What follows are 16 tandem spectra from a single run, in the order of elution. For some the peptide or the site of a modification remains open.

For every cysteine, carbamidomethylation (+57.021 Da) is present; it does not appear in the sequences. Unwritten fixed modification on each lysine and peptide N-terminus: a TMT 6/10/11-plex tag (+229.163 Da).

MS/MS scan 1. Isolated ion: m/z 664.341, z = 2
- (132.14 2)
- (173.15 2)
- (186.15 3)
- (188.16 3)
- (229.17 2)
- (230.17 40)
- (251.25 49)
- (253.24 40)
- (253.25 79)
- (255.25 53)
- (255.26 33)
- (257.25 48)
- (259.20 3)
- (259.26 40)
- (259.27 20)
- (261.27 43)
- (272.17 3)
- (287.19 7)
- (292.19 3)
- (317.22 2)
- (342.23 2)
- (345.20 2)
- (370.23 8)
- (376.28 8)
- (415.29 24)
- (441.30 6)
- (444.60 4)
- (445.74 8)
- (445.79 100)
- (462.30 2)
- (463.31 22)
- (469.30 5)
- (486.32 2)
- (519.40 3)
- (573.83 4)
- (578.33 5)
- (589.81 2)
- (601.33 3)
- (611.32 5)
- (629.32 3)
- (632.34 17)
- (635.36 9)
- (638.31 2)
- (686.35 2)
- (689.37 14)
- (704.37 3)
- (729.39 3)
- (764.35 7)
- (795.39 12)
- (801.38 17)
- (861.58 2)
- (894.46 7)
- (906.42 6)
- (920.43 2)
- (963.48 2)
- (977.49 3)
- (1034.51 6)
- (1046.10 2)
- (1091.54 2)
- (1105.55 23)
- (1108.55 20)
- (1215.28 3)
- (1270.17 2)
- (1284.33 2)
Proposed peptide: GM[Oxidation]VCGDSK
ID confidence: 0.90
Molecular formula: C48[13C]8H96N12[15N]2O18S2 | Explained intensity: 20% | Precursor neutral mass: 1326.667 Da
Fragment matches:
230.17 whole tag
259.20 a1
287.19 b1
370.23 b2-CH4SO
376.28 y1
463.31 y2
469.30 b3-CH4SO
578.33 y3
629.32 b4-CH4SO
632.34 precursor-CH4SO 2+
635.36 y4
686.35 b5-CH4SO
795.39 y5
801.38 b6-CH4SO
894.46 y6
977.49 y7-CH4SO

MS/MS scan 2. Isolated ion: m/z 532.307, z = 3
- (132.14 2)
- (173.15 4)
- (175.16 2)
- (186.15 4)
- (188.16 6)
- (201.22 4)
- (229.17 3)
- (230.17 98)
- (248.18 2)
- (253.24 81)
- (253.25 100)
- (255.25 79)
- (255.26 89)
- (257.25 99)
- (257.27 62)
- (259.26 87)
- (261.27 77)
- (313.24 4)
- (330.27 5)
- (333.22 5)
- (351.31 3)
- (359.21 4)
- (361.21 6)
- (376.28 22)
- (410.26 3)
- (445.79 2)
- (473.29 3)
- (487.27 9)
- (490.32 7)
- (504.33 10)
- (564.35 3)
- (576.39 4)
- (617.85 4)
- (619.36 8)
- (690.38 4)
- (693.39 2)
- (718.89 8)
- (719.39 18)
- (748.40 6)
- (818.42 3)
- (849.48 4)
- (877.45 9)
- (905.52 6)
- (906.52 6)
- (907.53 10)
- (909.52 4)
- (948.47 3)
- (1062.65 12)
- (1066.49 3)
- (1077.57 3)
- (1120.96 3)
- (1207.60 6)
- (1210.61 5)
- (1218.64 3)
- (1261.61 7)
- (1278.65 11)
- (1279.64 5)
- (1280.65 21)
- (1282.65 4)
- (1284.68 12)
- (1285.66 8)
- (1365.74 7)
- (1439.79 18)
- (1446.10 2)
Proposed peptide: MKEEENK
ID confidence: 0.90
Molecular formula: C60[13C]12H122N13[15N]3O21S | Explained intensity: 15% | Precursor neutral mass: 1593.899 Da
Fragment matches:
230.17 whole tag
333.22 a1
361.21 b1
376.28 y1
473.29 y2-NH3
490.32 y2
617.85 y6 2+
619.36 y3
748.40 y4
877.45 y5

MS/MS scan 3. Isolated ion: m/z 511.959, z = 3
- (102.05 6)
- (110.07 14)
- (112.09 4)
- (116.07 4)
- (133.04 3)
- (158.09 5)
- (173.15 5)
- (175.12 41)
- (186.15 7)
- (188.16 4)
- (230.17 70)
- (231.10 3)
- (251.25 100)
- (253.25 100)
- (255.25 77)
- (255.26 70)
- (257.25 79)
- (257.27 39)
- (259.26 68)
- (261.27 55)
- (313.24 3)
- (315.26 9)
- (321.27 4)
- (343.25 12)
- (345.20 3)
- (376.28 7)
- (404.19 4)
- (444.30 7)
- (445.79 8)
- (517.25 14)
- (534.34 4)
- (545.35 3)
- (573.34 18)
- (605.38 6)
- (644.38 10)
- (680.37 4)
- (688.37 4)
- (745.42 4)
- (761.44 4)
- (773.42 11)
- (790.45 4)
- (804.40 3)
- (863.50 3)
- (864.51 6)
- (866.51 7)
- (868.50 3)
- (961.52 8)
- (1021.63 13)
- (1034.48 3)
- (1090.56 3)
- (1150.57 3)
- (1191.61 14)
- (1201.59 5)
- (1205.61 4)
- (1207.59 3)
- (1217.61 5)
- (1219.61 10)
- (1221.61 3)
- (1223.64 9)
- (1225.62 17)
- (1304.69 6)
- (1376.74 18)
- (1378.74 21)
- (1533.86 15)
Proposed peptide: LTEAEKNDR
ID confidence: 0.90
Molecular formula: C59[13C]8H114N16[15N]2O22 | Explained intensity: 23% | Precursor neutral mass: 1532.855 Da
Fragment matches:
102.05 imm. E
112.09 imm. R-NH3
158.09 y1-NH3
175.12 y1
230.17 whole tag
315.26 a1
343.25 b1
404.19 y3
444.30 b2
545.35 a3
573.34 b3
644.38 b4
680.37 b8 2+
745.42 a5
761.44 y4
773.42 b5
961.52 y6
1090.56 y7
1191.61 y8
1533.86 precursor

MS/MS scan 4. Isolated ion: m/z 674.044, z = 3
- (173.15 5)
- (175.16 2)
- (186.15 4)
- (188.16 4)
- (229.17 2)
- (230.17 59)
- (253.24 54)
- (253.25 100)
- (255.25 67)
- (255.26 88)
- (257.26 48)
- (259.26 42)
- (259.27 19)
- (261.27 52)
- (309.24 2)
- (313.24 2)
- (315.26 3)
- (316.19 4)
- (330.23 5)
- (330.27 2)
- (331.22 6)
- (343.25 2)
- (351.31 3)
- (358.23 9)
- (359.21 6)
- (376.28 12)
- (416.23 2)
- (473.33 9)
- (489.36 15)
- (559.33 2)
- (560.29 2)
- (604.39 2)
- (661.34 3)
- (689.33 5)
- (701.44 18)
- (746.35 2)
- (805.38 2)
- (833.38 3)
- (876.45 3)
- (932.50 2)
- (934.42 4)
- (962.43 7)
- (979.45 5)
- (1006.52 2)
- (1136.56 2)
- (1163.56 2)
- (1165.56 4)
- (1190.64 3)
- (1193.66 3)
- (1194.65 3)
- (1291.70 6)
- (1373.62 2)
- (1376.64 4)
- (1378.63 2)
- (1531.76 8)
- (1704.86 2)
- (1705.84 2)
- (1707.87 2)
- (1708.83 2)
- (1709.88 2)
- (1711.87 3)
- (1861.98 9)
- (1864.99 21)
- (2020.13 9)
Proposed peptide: EGSGEGSEKPDIK
ID confidence: 0.90
Molecular formula: C78[13C]12H149N18[15N]3O30 | Explained intensity: 20% | Precursor neutral mass: 2019.110 Da
Fragment matches:
230.17 whole tag
331.22 a1
359.21 b1
376.28 y1
416.23 b2
489.36 y2
560.29 b4
604.39 y3
661.34 a5
689.33 b5
701.44 y4
746.35 b6
805.38 a7
833.38 b7
962.43 b8
1531.76 b11
2020.13 precursor

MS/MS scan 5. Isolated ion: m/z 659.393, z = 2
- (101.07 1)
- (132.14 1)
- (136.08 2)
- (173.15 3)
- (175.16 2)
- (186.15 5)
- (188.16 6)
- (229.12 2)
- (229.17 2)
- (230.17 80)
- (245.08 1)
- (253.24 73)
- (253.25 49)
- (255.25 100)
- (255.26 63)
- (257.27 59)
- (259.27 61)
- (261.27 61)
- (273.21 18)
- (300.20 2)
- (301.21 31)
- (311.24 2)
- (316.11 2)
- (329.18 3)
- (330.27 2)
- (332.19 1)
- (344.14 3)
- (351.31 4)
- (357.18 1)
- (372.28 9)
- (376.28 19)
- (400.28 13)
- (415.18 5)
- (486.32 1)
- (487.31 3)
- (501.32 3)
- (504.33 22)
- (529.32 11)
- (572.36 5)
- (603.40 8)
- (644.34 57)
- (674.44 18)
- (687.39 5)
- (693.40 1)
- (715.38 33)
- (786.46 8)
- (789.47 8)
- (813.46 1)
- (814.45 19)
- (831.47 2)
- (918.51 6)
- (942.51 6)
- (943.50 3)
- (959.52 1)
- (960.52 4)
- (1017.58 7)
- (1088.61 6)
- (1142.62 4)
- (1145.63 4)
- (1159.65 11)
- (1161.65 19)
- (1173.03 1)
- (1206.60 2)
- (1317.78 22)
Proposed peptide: AVEDAVQK
ID confidence: 0.99
Molecular formula: C52[13C]8H102N12[15N]2O18 | Explained intensity: 43% | Precursor neutral mass: 1316.771 Da
Fragment matches:
101.07 imm. Q
230.17 whole tag
273.21 a1
301.21 b1
316.11 int(EDA)
344.14 int(VED)
372.28 a2
376.28 y1
400.28 b2
415.18 int(VEDA)
486.32 y2-H2O
487.31 y2-NH3
501.32 a3
504.33 y2
529.32 b3
603.40 y3
644.34 b4
674.44 y4
687.39 a5
715.38 b5
786.46 a6
789.47 y5
814.45 b6
918.51 y6
942.51 b7
1017.58 y7
1317.78 precursor

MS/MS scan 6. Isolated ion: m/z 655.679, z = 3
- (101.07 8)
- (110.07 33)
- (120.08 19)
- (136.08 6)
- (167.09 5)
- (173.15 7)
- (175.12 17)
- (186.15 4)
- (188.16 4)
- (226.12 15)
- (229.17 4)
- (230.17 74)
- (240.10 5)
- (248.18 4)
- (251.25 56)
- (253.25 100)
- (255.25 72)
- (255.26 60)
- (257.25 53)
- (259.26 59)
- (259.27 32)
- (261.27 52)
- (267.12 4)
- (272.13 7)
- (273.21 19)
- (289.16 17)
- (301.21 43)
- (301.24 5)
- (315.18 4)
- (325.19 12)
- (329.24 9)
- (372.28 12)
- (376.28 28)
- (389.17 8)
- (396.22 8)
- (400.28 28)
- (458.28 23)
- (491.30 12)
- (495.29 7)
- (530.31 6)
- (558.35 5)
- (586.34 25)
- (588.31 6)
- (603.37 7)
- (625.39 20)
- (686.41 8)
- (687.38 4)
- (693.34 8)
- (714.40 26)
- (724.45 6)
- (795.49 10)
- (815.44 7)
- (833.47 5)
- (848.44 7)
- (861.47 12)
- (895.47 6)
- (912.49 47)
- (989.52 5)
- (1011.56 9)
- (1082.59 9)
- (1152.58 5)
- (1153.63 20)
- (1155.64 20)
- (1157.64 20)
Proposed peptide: VEQQFQQGHYDK
ID confidence: 0.99
Molecular formula: C82[13C]8H135N21[15N]2O26 | Explained intensity: 25% | Precursor neutral mass: 1964.015 Da
Fragment matches:
101.07 imm. Q
110.07 imm. H
120.08 imm. F
136.08 imm. Y
230.17 whole tag
301.24 a1
329.24 b1
376.28 y1
458.28 b2
491.30 y2
558.35 a3
586.34 b3
686.41 a4
714.40 b4
833.47 a5
848.44 y5
861.47 b5
989.52 b6

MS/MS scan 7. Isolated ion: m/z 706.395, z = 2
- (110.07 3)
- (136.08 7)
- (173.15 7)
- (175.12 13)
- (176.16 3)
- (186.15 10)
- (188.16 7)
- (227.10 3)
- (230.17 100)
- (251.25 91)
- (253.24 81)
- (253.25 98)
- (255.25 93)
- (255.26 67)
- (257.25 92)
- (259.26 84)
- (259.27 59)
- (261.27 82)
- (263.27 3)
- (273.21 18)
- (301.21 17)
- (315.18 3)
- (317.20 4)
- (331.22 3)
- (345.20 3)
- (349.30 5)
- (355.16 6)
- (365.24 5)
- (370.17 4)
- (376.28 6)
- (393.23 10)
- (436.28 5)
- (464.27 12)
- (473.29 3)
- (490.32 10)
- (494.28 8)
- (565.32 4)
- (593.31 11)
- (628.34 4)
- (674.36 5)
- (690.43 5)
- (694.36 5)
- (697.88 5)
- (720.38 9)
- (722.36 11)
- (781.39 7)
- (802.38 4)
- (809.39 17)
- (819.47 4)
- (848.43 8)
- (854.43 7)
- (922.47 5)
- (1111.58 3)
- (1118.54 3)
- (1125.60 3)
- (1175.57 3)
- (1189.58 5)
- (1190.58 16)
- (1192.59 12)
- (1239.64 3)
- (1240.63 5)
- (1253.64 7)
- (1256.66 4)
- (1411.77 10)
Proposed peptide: AYEESLKN
ID confidence: 0.90
Molecular formula: C57[13C]8H104N12[15N]2O20 | Explained intensity: 21% | Precursor neutral mass: 1410.775 Da
Fragment matches:
136.08 imm. Y
230.17 whole tag
273.21 a1
301.21 b1
436.28 a2
464.27 b2
473.29 y2-NH3
490.32 y2
565.32 a3
593.31 b3
690.43 y4
694.36 a4
697.88 precursor-NH3 2+
722.36 b4
781.39 a5
809.39 b5
819.47 y5
922.47 b6
1111.58 y7
1411.77 precursor

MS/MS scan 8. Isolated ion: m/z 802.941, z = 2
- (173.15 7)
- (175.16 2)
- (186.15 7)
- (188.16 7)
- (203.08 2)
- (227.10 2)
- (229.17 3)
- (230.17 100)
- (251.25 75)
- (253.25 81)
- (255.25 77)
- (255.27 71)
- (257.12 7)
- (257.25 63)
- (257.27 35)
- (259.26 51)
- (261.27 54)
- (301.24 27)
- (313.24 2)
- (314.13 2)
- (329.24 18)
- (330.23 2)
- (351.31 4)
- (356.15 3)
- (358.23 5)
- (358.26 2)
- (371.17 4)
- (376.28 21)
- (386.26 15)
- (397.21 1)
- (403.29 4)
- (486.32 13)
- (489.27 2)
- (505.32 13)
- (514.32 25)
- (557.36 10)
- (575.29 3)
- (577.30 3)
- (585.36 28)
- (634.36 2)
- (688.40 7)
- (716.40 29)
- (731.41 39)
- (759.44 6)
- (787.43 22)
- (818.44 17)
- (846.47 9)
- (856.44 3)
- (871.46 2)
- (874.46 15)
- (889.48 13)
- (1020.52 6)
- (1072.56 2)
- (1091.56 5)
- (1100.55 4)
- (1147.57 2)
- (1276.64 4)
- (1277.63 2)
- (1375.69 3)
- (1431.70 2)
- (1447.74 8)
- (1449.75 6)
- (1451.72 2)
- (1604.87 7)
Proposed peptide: VGQAMASPEEK
ID confidence: 0.99
Molecular formula: C63[13C]8H119N15[15N]2O22S | Explained intensity: 44% | Precursor neutral mass: 1603.867 Da
Fragment matches:
230.17 whole tag
257.12 int(GQA)
301.24 a1
314.13 int(SPE)
329.24 b1
356.15 int(PEE)
358.26 a2
376.28 y1
386.26 b2
486.32 a3
505.32 y2
514.32 b3
557.36 a4
585.36 b4
634.36 y3
688.40 a5
716.40 b5
731.41 y4
759.44 a6
787.43 b6
818.44 y5
846.47 a7
871.46 y6-H2O
874.46 b7
889.48 y6
1020.52 y7
1091.56 y8
1276.64 y10
1604.87 precursor

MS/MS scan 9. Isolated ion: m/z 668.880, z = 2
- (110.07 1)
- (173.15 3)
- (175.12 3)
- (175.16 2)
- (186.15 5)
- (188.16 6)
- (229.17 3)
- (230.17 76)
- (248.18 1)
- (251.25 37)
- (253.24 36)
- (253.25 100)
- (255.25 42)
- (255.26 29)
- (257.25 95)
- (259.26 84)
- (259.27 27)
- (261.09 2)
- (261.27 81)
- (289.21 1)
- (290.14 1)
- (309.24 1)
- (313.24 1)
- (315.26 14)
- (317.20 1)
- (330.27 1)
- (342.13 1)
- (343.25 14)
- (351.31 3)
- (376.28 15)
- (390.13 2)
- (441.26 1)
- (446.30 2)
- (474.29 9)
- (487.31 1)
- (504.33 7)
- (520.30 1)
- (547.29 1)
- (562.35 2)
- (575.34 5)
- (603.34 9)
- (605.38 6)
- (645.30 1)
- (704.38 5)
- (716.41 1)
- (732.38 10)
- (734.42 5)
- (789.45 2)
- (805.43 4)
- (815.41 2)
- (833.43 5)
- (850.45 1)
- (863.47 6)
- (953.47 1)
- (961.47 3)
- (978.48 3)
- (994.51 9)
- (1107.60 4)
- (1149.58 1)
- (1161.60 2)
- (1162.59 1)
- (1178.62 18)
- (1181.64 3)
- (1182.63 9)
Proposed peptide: LMEETQK
ID confidence: 0.90
Molecular formula: C52[13C]8H103N11[15N]2O18S | Explained intensity: 25% | Precursor neutral mass: 1335.745 Da
Fragment matches:
230.17 whole tag
315.26 a1
343.25 b1
376.28 y1
446.30 a2
474.29 b2
487.31 y2-NH3
504.33 y2
575.34 a3
603.34 b3
605.38 y3
704.38 a4
716.41 y4-H2O
732.38 b4
734.42 y4
805.43 a5
815.41 b5-H2O
833.43 b5
863.47 y5
994.51 y6

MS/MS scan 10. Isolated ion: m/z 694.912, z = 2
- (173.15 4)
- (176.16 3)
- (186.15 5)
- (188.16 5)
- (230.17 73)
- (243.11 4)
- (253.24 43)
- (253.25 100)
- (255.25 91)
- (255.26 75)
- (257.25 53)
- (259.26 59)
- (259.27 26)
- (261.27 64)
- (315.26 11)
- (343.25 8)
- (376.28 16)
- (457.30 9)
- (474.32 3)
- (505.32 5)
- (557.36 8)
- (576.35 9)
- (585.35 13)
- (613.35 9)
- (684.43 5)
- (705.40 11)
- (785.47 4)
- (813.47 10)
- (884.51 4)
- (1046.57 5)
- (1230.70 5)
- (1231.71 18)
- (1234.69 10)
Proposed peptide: LNQVEAEK
ID confidence: 0.65
Other contenders: INQVEAEK 0.25
Precursor neutral mass: 1387.809 Da
Fragment matches, taking the likeliest candidate:
230.17 whole tag
315.26 a1
343.25 b1
376.28 y1
457.30 b2
505.32 y2
557.36 a3
576.35 y3
585.35 b3
684.43 b4
705.40 y4
785.47 a5
813.47 b5
884.51 b6
1046.57 y7

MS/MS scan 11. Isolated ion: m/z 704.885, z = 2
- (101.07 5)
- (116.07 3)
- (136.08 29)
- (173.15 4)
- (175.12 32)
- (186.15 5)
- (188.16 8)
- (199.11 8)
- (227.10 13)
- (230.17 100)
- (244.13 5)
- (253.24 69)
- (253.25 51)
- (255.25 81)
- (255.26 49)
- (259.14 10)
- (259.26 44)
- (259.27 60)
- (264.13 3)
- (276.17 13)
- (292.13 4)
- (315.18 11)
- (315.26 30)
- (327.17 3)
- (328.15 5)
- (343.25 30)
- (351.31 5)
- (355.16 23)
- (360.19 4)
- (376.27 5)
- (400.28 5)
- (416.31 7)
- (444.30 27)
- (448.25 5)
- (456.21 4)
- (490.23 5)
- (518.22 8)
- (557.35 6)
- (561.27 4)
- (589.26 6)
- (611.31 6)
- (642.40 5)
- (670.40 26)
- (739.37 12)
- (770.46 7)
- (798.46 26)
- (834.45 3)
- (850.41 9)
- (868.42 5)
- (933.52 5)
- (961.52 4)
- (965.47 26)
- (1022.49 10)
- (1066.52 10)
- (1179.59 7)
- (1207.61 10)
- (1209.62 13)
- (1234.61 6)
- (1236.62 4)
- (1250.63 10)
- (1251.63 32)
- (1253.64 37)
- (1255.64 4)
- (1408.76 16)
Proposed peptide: LTPEQYATTR
ID confidence: 0.99
Molecular formula: C59[13C]4H102N15[15N]O20 | Explained intensity: 46% | Precursor neutral mass: 1407.755 Da
Fragment matches:
101.07 imm. Q
136.08 imm. Y
175.12 y1
230.17 whole tag
259.14 y2-NH3
276.17 y2
315.26 a1
328.15 int(TPE)
343.25 b1
355.16 int(PEQ)
360.19 y3-NH3
416.31 a2
444.30 b2
448.25 y4
456.21 int(TPEQ)
518.22 int(PEQY)
589.26 int(PEQYA)
611.31 y5
642.40 a4
670.40 b4
739.37 y6
770.46 a5
798.46 b5
850.41 y7-H2O
868.42 y7
933.52 a6
961.52 b6
965.47 y8
1066.52 y9
1408.76 precursor

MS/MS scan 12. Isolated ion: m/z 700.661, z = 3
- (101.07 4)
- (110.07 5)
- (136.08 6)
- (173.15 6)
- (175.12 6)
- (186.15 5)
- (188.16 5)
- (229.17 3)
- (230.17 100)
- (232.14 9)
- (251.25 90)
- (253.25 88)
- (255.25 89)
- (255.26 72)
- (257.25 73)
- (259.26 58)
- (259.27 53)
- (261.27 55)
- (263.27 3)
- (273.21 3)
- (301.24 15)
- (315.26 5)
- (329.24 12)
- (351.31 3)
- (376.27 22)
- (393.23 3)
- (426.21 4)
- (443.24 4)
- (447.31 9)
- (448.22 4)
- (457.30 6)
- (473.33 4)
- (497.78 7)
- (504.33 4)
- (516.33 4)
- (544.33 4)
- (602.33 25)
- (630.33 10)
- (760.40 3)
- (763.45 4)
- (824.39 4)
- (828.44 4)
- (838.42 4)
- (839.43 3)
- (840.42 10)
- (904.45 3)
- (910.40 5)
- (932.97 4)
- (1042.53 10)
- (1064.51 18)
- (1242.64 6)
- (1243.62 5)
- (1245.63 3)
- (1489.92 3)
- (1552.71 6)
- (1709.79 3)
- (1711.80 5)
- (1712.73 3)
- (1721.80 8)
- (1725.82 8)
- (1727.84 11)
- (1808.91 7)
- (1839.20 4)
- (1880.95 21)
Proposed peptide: ASGVTDM[Oxidation]EQYACVPGNR
ID confidence: 0.90
Molecular formula: C83[13C]4H139N24[15N]O31S2 | Explained intensity: 14% | Precursor neutral mass: 2098.961 Da
Fragment matches:
101.07 imm. Q
136.08 imm. Y
175.12 y1
230.17 whole tag
273.21 a1
426.21 y4-NH3
443.24 y4
516.33 a4
544.33 b4
760.40 b6
1712.73 y15

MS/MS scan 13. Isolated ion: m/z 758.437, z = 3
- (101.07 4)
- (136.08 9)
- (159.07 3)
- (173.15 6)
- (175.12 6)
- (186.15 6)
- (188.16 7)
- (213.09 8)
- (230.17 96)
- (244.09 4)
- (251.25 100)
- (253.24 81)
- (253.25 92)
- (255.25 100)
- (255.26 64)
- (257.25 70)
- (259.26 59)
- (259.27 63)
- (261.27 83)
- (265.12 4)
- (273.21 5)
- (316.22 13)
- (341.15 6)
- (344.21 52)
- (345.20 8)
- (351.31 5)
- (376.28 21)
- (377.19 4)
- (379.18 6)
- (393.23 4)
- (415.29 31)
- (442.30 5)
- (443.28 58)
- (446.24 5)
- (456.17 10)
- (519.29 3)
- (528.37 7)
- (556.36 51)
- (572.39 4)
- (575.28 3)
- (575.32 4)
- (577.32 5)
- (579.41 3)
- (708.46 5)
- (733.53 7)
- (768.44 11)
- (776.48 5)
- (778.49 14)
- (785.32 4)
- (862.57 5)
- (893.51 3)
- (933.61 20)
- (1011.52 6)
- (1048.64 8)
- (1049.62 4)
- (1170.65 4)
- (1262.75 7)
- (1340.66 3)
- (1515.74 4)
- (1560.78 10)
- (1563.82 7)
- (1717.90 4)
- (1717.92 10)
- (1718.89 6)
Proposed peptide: NVLPDQDTLDAEKK
ID confidence: 0.99
Molecular formula: C91[13C]12H172N21[15N]3O32 | Explained intensity: 31% | Precursor neutral mass: 2272.289 Da
Fragment matches:
101.07 imm. Q
230.17 whole tag
316.22 a1
341.15 int(PDQ)
344.21 b1
376.28 y1
415.29 a2
443.28 b2
456.17 int(PDQD)
528.37 a3
556.36 b3
733.53 y2
768.44 b5
862.57 y3
933.61 y4
1048.64 y5
1717.92 y11

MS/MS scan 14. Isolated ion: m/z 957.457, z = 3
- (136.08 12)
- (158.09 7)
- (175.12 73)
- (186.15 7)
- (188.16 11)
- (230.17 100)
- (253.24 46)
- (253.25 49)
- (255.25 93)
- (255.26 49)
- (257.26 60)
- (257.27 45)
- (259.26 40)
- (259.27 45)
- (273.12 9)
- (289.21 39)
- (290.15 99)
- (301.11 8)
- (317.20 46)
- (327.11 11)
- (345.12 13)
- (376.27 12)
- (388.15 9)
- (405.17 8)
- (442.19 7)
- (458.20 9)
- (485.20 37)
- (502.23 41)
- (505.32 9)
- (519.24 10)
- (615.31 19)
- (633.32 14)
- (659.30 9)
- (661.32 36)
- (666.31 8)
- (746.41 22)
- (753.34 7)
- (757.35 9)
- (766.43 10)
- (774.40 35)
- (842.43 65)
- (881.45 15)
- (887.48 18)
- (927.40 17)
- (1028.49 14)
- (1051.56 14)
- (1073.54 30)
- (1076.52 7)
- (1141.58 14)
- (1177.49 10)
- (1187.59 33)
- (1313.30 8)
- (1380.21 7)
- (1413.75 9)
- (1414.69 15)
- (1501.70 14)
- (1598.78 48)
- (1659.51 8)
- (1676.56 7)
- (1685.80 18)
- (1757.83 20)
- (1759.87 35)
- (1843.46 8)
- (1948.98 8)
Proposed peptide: ECFSSSYSTNEGLQGLDGGFEK
ID confidence: 0.90
Molecular formula: C118[13C]8H190N28[15N]2O44S | Explained intensity: 14% | Precursor neutral mass: 2869.349 Da
Fragment matches:
136.08 imm. Y
230.17 whole tag
376.27 y1
505.32 y2
519.24 b2
666.31 b3
753.34 b4
766.43 y5
881.45 y6
927.40 b6
1051.56 y8
1177.49 b8

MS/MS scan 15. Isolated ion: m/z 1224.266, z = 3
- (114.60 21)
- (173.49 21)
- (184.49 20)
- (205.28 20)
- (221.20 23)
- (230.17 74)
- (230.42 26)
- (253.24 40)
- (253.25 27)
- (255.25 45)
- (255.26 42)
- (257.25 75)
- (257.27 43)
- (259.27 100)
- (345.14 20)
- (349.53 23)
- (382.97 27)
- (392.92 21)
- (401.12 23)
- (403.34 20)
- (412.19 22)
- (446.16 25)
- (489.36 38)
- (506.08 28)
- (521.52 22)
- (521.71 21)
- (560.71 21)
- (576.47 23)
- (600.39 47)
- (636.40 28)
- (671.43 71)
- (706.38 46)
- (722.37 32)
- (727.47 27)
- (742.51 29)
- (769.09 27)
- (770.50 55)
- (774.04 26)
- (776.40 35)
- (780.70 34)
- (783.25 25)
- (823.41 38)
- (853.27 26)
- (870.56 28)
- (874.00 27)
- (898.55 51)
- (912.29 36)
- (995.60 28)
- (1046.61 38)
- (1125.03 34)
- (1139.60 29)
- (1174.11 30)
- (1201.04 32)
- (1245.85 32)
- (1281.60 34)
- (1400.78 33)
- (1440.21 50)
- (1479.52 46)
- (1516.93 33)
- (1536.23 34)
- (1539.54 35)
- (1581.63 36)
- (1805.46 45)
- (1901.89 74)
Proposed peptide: GILSAVQNSM[Oxidation]DDLTQDQTVQETDITGECK
ID confidence: 0.90
Molecular formula: C145[13C]8H254N38[15N]2O59S2 | Explained intensity: 20% | Precursor neutral mass: 3669.776 Da
Fragment matches:
230.17 whole tag
600.39 b4
671.43 b5
722.37 y4
742.51 a6
770.50 b6
823.41 y5
870.56 a7
898.55 b7
1281.60 y9

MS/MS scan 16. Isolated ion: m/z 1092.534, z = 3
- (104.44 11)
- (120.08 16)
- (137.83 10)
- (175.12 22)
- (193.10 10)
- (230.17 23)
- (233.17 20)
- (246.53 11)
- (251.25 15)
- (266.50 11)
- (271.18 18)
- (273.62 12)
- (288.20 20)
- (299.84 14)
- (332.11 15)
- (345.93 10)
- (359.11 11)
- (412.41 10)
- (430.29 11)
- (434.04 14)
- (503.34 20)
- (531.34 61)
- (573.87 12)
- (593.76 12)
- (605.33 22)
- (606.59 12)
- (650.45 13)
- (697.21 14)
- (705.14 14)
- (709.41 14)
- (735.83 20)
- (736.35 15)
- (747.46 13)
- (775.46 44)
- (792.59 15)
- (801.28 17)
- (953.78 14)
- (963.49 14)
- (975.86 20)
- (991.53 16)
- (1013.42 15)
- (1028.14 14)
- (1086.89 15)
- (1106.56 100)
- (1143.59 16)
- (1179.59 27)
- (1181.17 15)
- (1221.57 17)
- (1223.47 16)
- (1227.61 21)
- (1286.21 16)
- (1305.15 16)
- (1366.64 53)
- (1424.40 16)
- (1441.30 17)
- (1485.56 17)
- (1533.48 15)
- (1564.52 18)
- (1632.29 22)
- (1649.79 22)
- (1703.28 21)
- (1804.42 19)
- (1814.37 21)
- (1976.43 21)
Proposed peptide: ISTPFTDDMEIFIDNQGTSTEVSTELR
ID confidence: 0.90
Molecular formula: C138[13C]4H224N33[15N]O52S | Explained intensity: 41% | Precursor neutral mass: 3274.580 Da
Fragment matches:
120.08 imm. F
175.12 y1
230.17 whole tag
271.18 y2-NH3
288.20 y2
332.11 int(TDD)
430.29 b2
503.34 a3
531.34 b3
605.33 y5
747.46 a5
775.46 b5
991.53 b7
1106.56 b8
1179.59 y11
1366.64 b10
1649.79 y15

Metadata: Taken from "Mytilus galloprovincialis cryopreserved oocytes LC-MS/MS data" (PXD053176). The sample is from Mytilus galloprovincialis. Experimental condition: material: oocytes; multiplexed conditions: seawater control, DMSO 1.5 M, ethylene glycol 1.5 M, each cryoprotectant with flash freezing or monitored slow freezing; fraction: 3. The digest was prepared with trypsin. Tandem mass spectra were obtained on LTQ Orbitrap Elite.